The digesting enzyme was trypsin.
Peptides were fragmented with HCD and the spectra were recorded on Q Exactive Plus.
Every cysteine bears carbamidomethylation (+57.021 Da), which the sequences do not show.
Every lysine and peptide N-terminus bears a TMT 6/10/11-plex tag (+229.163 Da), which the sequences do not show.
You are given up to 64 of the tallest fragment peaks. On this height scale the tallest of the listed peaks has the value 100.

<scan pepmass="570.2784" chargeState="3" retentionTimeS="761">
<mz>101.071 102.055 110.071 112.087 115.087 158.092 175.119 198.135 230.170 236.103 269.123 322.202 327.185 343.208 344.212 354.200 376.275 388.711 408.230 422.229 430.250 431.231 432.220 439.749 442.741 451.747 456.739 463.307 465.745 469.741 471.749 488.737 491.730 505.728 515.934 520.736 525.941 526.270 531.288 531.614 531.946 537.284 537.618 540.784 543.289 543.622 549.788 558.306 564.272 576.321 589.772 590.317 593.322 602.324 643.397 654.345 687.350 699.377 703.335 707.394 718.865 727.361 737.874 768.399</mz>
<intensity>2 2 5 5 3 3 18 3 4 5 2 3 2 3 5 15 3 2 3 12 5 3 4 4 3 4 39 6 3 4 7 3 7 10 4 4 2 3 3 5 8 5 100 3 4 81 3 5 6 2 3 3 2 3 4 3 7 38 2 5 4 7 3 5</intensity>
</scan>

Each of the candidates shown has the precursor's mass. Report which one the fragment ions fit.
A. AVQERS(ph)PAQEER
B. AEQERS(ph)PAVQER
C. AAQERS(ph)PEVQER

Choice B, AEQERS(ph)PAVQER.

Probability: 99%
Ion assignments:
* 175.119 = y1 +R
* 432.220 = y3 +QE
* 531.288 = y4 +V
* 602.324 = y5 +A
* 699.377 = y6 +P
* 430.250 = b2 +AE
* 558.306 = b3 +Q
* 687.350 = b4 +E
* 422.229 = b5++ +R
* 505.728 = b6++ +S(ph)
* 589.772 = b8++ +PA
* 703.335 = b10++ +VQ
* 158.092 = y1-NH3
* 768.399 = y7-H3PO4
* 456.739 = b6-H3PO4++
* 540.784 = b8-H3PO4++
* 590.317 = b9-H3PO4++
* 654.345 = b10-H3PO4++
* 718.865 = b11-H3PO4++
* 537.618 = p-H3PO4+++
* 564.272 = p-H2O+++
* 101.071 = imm. Q
* 102.055 = imm. E
* 112.087 = imm. R-NH3
* 230.170 = cleaved tag